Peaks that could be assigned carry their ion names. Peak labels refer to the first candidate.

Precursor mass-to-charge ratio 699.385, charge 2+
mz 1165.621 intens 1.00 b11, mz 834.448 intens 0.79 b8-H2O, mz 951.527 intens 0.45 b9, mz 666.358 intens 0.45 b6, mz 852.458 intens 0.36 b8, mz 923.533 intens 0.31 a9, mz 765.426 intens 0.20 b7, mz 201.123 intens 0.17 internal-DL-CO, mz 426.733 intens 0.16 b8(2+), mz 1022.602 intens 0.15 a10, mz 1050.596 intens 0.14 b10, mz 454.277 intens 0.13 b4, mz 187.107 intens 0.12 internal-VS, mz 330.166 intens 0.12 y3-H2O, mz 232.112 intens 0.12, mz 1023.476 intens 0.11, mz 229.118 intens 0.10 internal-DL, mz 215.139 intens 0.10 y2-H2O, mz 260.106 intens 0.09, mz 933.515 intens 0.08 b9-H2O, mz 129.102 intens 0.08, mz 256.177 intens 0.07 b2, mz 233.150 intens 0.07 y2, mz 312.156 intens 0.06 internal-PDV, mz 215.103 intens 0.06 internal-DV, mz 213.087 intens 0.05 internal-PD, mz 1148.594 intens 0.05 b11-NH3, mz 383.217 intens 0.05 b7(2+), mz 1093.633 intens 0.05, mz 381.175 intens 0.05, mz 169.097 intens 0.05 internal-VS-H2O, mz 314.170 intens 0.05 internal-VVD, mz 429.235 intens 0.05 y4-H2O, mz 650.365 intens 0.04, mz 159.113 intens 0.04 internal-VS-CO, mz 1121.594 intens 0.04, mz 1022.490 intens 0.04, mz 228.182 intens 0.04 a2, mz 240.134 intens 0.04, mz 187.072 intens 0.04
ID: RVPTPDVSVVDLT
Posterior probability: 0.99
Molecular formula: C61H104N16O21
Calculated monoisotopic mass: 1396.7562 Da
Cleavages seen: 8 of 12
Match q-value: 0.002
Observed mass: 1396.755 Da
Stretches of unproven order: R1-V2, P3-T4, P5-D6, L12-T13

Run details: Organism: Caenorhabditis elegans. Meiotic nuclei isolated from young adults; anti-HA immunoprecipitation of SYP-4::HA, SDS-PAGE, in-gel trypsin or chymotrypsin digestion; nanoLC C18 (HSS T3) coupled to Orbitrap Fusion Lumos, positive mode, data-dependent MS/MS; Mascot search with phospho (STY). Sample details: strain: syp-4::ha(ie29); gfp::cosa-1(meIs8); genotype: HA-tagged SYP-4, GFP-tagged COSA-1; material: meiotic nuclei from germline; time: young adult (48 hours after L1); medium: peptone-enriched nematode growth medium with E. coli OP50; treatment: bait: anti-HA antibody (SYP-4::HA); extract: anti-HA immunoprecipitation, in-gel digestion. Protease used: chymotrypsin.